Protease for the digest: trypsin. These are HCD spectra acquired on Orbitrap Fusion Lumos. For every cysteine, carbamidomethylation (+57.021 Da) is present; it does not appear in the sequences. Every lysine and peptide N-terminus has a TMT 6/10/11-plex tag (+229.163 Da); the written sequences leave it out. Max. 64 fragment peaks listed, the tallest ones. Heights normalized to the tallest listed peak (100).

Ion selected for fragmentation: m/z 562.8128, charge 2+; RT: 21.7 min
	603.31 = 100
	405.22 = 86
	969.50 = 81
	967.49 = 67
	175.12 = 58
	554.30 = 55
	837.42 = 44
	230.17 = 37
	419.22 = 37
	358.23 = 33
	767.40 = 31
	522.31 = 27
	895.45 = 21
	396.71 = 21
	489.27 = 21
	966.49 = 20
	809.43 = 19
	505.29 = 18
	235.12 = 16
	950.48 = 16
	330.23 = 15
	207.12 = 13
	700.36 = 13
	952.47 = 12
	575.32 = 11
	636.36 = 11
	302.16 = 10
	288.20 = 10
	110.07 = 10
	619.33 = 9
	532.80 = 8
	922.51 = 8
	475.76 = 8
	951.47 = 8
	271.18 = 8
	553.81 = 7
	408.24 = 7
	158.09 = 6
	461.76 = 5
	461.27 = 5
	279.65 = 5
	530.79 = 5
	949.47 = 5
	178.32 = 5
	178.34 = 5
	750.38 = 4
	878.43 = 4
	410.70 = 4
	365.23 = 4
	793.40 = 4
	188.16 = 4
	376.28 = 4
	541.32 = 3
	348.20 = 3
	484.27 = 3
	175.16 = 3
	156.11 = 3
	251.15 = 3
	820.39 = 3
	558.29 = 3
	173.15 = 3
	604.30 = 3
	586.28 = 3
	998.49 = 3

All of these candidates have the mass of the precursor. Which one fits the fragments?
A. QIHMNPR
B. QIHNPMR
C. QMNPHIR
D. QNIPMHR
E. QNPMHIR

The peptide is QMNPHIR (C). b and y ions matched to peaks: 4 for A, 4 for B, 12 for C, 4 for D and 8 for E.

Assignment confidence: 99%
Peaks accounted for: [(110.07, "Imm-H"), (158.09, "y1-NH3"), (175.12, "y1"), (207.12, "internal PH-CO"), (230.17, "cleaved tag"), (235.12, "internal PH"), (251.15, "internal HI"), (271.18, "y2-NH3"), (288.20, "y2"), (330.23, "a1"), (348.20, "internal PHI"), (358.23, "b1"), (408.24, "y3-NH3"), (410.70, "b5-NH3^2"), (419.22, "b5^2"), (461.27, "a2"), (475.76, "b6^2"), (489.27, "b2"), (505.29, "y4-NH3"), (522.31, "y4"), (553.81, "precursor-H2O^2"), (554.30, "precursor-NH3^2"), (575.32, "a3"), (586.28, "b3-NH3"), (603.31, "b3"), (619.33, "y5-NH3"), (636.36, "y5"), (700.36, "b4"), (750.38, "y6-NH3"), (767.40, "y6"), (809.43, "a5"), (820.39, "b5-NH3"), (837.42, "b5")]